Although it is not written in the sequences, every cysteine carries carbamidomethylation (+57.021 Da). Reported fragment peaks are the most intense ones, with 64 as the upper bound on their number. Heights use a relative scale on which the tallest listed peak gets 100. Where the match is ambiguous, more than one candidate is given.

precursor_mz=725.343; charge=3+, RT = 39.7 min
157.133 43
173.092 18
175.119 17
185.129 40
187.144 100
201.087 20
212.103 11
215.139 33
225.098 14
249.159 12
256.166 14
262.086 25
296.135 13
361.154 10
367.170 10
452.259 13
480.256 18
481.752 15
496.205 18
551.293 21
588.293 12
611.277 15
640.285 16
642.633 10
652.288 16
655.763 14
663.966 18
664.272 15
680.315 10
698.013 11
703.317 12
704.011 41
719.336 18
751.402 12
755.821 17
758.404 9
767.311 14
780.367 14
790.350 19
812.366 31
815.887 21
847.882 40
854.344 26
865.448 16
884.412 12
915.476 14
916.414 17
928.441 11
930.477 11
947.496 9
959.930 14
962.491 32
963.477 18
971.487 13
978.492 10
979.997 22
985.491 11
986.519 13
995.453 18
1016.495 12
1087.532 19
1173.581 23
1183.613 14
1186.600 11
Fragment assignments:
- 175.119: y1 +R
- 652.288: y5
- 767.311: y6 +D
- 854.344: y7 +S
- 496.205: y8^2 +H
- 655.763: y11^2 +FGD
- 755.821: y13^2 +SI
- 812.366: y14^2 +L
- 847.882: y15^2 +A
- 916.414: y16^2 +H
- 959.930: y17^2 +S
- 640.285: y17^3
- 995.453: y18^2 +A
- 663.966: y18^3
- 185.129: b2 +AL
- 256.166: b3 +A
- 480.256: b5 +SH
- 551.293: b6 +A
- 751.402: b8 +LS
- 1183.613: b12
- 588.293: y5-CH4SO
- 703.317: y6-CH4SO
- 790.350: y7-CH4SO
- 780.367: y14-CH4SO^2
- 815.887: y15-CH4SO^2
- 884.412: y16-CH4SO^2
- 157.133: a2
- 452.259: a5
- 704.011: p-CH4SO^3
- 719.336: p-H2O^3
- 296.135: internal ASH
- 367.170: internal ASHA
Top candidate: ALASHALSIFGDHSDVM[+15.9949]ACR 99%
Calculated mass: 2173.0045 Da
Explained intensity: 52%
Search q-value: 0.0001
Measured neutral mass: 2173.007 Da
Order not fixed by the main ion series: A1-L2, F10-D12, V16-C19

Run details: Enzyme: trypsin.